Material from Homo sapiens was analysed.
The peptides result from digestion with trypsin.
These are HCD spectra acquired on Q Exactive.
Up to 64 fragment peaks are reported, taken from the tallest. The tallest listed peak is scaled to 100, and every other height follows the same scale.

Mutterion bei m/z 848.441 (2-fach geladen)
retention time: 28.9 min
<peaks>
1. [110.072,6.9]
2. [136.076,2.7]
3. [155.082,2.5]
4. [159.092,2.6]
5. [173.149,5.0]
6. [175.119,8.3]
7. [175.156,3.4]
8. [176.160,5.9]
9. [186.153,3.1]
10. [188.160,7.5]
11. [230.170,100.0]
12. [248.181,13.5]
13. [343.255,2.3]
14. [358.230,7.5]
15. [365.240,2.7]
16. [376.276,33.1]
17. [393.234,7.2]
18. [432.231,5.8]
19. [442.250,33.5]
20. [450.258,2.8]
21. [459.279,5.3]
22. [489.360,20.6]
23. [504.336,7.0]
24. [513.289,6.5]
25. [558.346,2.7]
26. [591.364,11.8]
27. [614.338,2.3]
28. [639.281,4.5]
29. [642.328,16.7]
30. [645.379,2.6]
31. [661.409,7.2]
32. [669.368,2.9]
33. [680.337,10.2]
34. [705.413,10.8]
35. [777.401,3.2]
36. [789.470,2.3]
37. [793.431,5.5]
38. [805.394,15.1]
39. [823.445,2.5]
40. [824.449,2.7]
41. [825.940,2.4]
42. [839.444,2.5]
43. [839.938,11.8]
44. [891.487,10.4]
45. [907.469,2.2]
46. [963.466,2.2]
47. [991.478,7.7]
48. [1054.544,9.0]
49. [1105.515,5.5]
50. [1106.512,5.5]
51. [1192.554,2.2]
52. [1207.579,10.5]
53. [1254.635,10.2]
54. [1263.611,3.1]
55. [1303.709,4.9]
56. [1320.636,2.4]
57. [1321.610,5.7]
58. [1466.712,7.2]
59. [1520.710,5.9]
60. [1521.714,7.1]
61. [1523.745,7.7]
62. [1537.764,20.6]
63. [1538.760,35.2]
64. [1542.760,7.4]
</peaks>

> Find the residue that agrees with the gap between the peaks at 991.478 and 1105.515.
Between the peaks lies a gap of 114.037, matching asparagine (N), for which the residue mass is 114.043.

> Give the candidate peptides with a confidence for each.
(+229.16)-PDAEYWNSQK(+229.16), probability 0.99

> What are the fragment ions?
whole tag (230.170) | b2 (442.250) | y1 (376.276) | b4 (642.328) | b5 (805.394) | y3 (591.364) | p-17^2 (839.938) | y4 (705.413) | y5 (891.487) | y8 (1254.635) | y6 (1054.544) | b6 (991.478) | y2 (504.336) | b3 (513.289) | b7 isotope (1106.512) | b7 (1105.515) | a5 (777.401) | immonium Y (136.076) | immonium W (159.092) | p-18^2 (839.444) | a4 (614.338) | b8 (1192.554)

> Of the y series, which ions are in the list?
y1, y2, y3, y4, y5, y6 and y8.